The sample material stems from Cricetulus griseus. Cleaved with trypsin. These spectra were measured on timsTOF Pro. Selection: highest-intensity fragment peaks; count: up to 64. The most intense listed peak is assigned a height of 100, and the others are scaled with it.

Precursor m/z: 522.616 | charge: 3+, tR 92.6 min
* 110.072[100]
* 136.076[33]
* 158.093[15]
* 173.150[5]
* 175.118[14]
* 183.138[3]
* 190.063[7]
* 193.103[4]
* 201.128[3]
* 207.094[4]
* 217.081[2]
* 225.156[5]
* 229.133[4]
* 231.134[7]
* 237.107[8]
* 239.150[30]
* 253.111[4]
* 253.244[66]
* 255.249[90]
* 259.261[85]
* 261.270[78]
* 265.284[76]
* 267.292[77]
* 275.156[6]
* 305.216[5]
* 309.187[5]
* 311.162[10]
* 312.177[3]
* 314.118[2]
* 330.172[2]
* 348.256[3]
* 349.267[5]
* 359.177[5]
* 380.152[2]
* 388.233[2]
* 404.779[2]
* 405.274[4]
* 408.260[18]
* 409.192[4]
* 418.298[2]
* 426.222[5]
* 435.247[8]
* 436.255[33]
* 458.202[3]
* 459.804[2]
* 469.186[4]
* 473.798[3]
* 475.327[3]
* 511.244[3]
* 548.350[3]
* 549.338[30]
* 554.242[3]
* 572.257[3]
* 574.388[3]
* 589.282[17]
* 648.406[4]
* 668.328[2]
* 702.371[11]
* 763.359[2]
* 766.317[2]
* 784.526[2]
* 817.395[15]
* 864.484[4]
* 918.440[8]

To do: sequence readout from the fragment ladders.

The precursor is at m/z 522.616, its charge is 3+, and its neutral mass is 1564.826 Da.

Stepping through the y ions from the C-terminus, beginning from water plus a proton (19.018):
y1 175.118: +156.100 = R
y2 312.177: +137.059 = H
y3 426.222: +114.045 = N
y4 589.282: +163.060 = Y
y5 702.371: +113.089 = L/I
y6 817.395: +115.024 = D
y7 918.440: +101.045 = T
MH+ - last y ion: 647.39 = a gap, left open

b ions: N-terminus first, starting mass one proton (1.007):
b1 436.255: +435.248 = M with the terminal +304.21
b2 549.338: +113.083 = L/I
b3 648.406: +99.068 = V
b5 864.484: +216.078 = a gap that may be D + T, or E + S (this step gives no order)

Match: (+304.21)-MIVTDIYNHR, calculated mass 1564.836 Da. Note that the steps do not separate L from I.

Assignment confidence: secure
What each peak is:
175.118 y1+
312.177 y2+
426.222 y3+
589.282 y4+
702.371 y5+
817.395 y6+
918.440 y7+
436.255 b1+
549.338 b2+
648.406 b3+
864.484 b5+
158.093 y1-NH3+
409.192 y3-NH3+
572.257 y4-NH3+
408.260 a1+
110.072 H immonium
136.076 Y immonium
305.216 cleaved tag